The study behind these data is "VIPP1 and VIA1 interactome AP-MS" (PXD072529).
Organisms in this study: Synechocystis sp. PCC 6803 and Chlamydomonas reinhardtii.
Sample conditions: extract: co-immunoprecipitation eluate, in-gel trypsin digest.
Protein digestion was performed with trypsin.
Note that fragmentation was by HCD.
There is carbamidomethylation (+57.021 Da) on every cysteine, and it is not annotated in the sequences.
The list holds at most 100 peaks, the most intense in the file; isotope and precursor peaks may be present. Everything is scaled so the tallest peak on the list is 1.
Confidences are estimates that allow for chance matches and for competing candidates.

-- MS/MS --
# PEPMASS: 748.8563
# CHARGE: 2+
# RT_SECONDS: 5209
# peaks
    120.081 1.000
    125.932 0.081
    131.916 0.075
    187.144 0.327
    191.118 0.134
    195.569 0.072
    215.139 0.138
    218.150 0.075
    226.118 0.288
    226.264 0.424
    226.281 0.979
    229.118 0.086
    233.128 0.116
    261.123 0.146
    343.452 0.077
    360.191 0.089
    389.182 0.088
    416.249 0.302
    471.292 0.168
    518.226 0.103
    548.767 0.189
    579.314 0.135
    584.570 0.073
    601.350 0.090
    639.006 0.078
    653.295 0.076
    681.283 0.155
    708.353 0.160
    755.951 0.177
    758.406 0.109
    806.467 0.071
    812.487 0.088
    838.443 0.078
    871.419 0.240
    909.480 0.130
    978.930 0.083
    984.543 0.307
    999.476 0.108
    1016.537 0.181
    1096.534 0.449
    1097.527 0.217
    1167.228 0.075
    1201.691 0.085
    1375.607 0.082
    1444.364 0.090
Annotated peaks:
218.150,y2
416.249,y4
579.314,y5
708.353,y6
871.419,y7
999.476,y8
1096.534,y9
548.767,y9++
226.118,a3
389.182,int PQY
518.226,int PQYE
681.283,int PQYEY
120.081,Imm-F
1097.527,y9 isotope
Suggested sequence: (-17.03)-QAAFPQYEYPTAK
Conf.: very high, 99%
Formula: C71H97N15O21; Mass error: -0.2 ppm; Matched intensity: 42%; Bond coverage: 7 of 12; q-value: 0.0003; Observed mass: 1495.698 Da; Order not shown by the fragments: Q1-F4, P10-T11, A12-K13